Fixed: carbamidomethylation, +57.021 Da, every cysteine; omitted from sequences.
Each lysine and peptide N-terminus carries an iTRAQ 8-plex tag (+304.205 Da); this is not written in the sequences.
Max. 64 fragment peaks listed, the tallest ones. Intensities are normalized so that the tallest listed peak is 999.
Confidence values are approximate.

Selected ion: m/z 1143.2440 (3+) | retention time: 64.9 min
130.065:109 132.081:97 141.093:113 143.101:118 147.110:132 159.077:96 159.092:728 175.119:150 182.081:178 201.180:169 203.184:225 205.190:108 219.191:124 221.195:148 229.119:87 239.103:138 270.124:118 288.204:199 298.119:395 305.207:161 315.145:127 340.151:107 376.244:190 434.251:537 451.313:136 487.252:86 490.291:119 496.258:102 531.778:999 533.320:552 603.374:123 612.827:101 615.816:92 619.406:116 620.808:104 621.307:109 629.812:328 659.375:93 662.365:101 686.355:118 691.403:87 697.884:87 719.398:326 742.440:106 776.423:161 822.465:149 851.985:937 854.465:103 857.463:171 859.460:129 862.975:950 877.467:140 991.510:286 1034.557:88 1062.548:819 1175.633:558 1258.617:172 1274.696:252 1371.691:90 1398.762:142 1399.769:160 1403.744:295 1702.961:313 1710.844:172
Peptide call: EVWGTNALVEWQPPKDDGNTEITGY
Confidence in the match: near certain
Chemical formula: C140[13C]14H231N37[15N]2O49
Error: -2.7 ppm
Backbone bonds with an ion: 14 of 24
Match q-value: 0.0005
Measured neutral mass: 3426.710 Da
Peptide ends: one end was not made by the enzyme
Residues the ladder does not order: W11-Q12, P13-I22
Fragment matches: imm W = 159.09, y1 = 182.08, y2 = 239.10, y3 = 340.15, b1 = 434.25, b2 = 533.32, a3 = 691.40, b3 = 719.40, internal-PPKD = 742.44, b4 = 776.42, internal-PPKDD = 857.46, b5-H2O = 859.46, b5 = 877.47, b6 = 991.51, a7 = 1034.56, b7 = 1062.55, b8 = 1175.63, b9 = 1274.70, b10 = 1403.74, y13 = 1710.84

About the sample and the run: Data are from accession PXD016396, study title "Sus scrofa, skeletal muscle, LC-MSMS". Organism of origin: Sus scrofa domesticus. Enzyme used for proteolysis: trypsin. The peptide ions were fragmented by HCD; the mass spectrometer was Orbitrap Fusion.